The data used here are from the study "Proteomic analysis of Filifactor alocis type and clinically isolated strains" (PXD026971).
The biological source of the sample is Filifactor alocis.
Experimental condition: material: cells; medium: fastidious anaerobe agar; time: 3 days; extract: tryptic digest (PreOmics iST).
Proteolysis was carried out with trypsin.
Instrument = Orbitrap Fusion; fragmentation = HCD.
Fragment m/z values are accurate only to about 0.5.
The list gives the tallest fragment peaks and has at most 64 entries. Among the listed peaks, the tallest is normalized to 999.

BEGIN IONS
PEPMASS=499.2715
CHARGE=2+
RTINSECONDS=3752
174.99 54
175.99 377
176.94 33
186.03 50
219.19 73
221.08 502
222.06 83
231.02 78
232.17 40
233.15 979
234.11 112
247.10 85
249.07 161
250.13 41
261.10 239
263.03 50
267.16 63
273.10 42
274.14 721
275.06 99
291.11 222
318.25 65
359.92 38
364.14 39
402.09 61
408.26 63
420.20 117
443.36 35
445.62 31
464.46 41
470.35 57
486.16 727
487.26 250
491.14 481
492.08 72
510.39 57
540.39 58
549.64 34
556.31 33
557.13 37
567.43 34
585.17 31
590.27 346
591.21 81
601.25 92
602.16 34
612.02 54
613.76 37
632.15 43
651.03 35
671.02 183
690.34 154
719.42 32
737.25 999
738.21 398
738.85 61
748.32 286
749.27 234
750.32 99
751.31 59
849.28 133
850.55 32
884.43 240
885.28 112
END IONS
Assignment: LFFVAEGSK
Estimated probability: 99%
Also possible: nothing close
Modifications: none
Chemical formula: C48H72N10O13
Calculated mass: 996.5280 Da
Error: +0.4 ppm
Share of listed intensity explained: 52%
Cleavages seen: 7 of 8
From protein: Desulfoferrodoxin ferrous iron-binding domain protein (HMPREF0389_00796, D6GQ21)
Organism: Filifactor alocis
Measured neutral mass: 996.528 Da
Interpreted peaks: 233.15 a(2); 234.11 y(2); 261.10 b(2); 273.10 y(3)-H2O; 274.14 y(3)-NH3; 291.11 y(3); 402.09 y(4)-H2O; 408.26 b(3); 420.20 y(4); 491.14 y(5); 492.08 y(5) 13C; 590.27 y(6); 591.21 y(6) 13C; 719.42 y(7)-H2O; 737.25 y(7); 738.21 y(7) 13C; 884.43 y(8); 885.28 y(8) 13C